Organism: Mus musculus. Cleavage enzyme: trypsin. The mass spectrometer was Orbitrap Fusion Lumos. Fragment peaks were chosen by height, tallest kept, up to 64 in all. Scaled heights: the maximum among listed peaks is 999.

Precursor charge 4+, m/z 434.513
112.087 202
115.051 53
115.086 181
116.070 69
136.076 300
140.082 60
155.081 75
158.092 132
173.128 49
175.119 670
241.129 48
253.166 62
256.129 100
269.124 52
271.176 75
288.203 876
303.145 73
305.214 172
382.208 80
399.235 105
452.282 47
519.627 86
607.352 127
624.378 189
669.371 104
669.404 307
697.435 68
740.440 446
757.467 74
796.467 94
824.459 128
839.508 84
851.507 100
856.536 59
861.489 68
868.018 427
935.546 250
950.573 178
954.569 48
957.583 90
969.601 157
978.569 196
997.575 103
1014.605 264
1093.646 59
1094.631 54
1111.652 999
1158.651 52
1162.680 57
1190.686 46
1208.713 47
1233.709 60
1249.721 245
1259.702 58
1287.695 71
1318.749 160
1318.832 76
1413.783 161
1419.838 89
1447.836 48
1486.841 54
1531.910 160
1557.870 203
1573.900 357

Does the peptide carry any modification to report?
Yes, modified as follows: a TMTpro tag on the N-terminus.

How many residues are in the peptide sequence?
It has 12 residues.

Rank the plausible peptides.
1) [TMTpro]-YRPGTVALREIR - 99%

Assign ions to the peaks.
112.087,immonium R-NH3
136.076,immonium Y
155.081,internal-PG
158.092,y(1)-NH3
175.119,y(1)
256.129,internal-PGT
271.176,y(2)-NH3
288.203,y(2)
305.214,whole tag
399.235,y(3)-H2O
607.352,b(2)-NH3
624.378,b(2)
669.404,y(5)-NH3
740.440,y(6)-NH3
757.467,y(6)
839.508,y(7)-NH3
856.536,y(7)
861.489,b(5)-H2O
868.018,precursor²⁺
950.573,a(6)
957.583,y(8)
978.569,b(6)
997.575,y(9)-NH3
1014.605,y(9)
1093.646,y(10)-H2O
1094.631,y(10)-NH3
1111.652,y(10)
1162.680,b(8)
1419.838,a(10)
1447.836,b(10)

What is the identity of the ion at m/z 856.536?
The m/z 856.536 peak is y(7), meaning the last 7 residues (VALREIR), charge 1+.